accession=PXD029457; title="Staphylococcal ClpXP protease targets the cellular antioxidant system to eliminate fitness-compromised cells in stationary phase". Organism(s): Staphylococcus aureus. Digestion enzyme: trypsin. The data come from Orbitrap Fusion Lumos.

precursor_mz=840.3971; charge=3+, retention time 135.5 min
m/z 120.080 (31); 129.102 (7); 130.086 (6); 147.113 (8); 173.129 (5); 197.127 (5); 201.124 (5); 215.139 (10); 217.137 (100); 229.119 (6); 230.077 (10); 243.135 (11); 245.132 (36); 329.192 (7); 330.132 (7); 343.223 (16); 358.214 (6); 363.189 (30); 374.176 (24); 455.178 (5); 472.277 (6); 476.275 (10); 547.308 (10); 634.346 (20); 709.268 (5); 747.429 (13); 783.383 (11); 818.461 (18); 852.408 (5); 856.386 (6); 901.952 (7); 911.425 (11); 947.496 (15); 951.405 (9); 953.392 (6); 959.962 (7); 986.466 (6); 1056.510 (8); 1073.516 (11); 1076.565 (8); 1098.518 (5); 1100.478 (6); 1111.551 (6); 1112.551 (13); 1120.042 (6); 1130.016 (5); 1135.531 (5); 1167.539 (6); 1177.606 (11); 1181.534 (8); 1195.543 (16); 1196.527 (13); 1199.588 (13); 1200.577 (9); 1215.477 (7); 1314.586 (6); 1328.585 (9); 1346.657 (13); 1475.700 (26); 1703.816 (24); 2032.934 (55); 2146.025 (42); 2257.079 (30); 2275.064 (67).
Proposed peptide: MLELDDVDLEFTEEALSAISEK + a sodium ion in place of a proton (+21.982 Da) (site open) [0.90]
From protein: ATP-dependent Clp protease ATP-binding subunit ClpX (clpX, P63789)
Residues: 334-355
Observed mass: 2518.169 Da
Interpreted peaks:
m/z 120.080 (31) "immonium F"; 129.102 (7) "y_1-H2O"; 130.086 (6) "y_1-NH3"; 147.113 (8) "y_1"; 173.129 (5) "int LS-CO"; 197.127 (5) "?"; 201.124 (5) "int LS"; 215.139 (10) "int LE-CO"; 217.137 (100) "a_2"; 229.119 (6) "int LD"; 230.077 (10) "?"; 243.135 (11) "int LE"; 245.132 (36) "b_2"; 329.192 (7) "?"; 330.132 (7) "int DDV"; 343.223 (16) "?"; 358.214 (6) "?"; 363.189 (30) "y_3"; 374.176 (24) "b_3"; 455.178 (5) "?"; 472.277 (6) "?"; 476.275 (10) "y_4"; 547.308 (10) "y_5"; 634.346 (20) "y_6"; 709.268 (5) "?"; 747.429 (13) "y_7"; 783.383 (11) "?"; 818.461 (18) "y_8"; 852.408 (5) "y_15++"; 856.386 (6) "?"; 901.952 (7) "y_16++"; 911.425 (11) "?"; 947.496 (15) "y_9"; 951.405 (9) "?"; 953.392 (6) "?"; 959.962 (7) "?"; 986.466 (6) "?"; 1056.510 (8) "?"; 1073.516 (11) "y_19++"; 1076.565 (8) "?"; 1098.518 (5) "y_10"; 1100.478 (6) "?"; 1111.551 (6) "?"; 1112.551 (13) "?"; 1120.042 (6) "?"; 1130.016 (5) "?"; 1135.531 (5) "?"; 1167.539 (6) "?"; 1177.606 (11) "?"; 1181.534 (8) "?"; 1195.543 (16) "?"; 1196.527 (13) "?"; 1199.588 (13) "y_11"; 1200.577 (9) "?"; 1215.477 (7) "?"; 1314.586 (6) "?"; 1328.585 (9) "?"; 1346.657 (13) "y_12"; 1475.700 (26) "y_13"; 1703.816 (24) "y_15"; 2032.934 (55) "y_18"; 2146.025 (42) "y_19"; 2257.079 (30) "y_20-H2O"; 2275.064 (67) "y_20".